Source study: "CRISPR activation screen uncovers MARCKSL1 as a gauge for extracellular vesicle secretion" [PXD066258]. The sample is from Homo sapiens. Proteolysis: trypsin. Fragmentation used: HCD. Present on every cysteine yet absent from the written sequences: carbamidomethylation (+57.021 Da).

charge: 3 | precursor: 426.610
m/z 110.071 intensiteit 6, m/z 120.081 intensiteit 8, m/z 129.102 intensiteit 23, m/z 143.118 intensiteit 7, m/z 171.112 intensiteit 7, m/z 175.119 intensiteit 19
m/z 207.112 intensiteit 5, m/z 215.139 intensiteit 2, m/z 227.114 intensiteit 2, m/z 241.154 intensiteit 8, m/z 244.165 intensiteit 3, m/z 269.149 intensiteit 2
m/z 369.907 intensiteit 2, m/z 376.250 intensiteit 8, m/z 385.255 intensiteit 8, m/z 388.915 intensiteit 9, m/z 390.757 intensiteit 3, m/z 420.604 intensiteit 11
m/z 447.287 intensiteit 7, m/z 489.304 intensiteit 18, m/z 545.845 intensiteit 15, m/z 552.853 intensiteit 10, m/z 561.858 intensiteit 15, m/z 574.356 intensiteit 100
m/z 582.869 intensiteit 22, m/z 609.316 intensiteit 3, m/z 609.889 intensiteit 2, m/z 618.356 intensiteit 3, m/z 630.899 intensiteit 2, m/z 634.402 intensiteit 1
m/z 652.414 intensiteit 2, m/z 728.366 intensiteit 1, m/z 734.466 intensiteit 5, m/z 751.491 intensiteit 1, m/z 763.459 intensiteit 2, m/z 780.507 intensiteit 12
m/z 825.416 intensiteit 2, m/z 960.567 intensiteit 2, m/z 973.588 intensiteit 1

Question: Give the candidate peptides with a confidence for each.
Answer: {"LGLSRPLRPLR": "confident"}

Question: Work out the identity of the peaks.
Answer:
| m/z | ion |
|---|---|
| 143.118 | a2 |
| 171.112 | b2 |
| 175.119 | y1 |
| 369.907 | y9+++ |
| 376.250 | y6++ |
| 385.255 | y3 |
| 388.915 | y10+++ |
| 420.604 | precursor-H2O+++ |
| 447.287 | b8++ |
| 489.304 | y8-NH3++ |
| 545.845 | y9-NH3++ |
| 574.356 | y10-NH3++ |
| 582.869 | y10++ |
| 734.466 | y6-NH3 |
| 751.491 | y6 |
| 973.588 | b9-NH3 |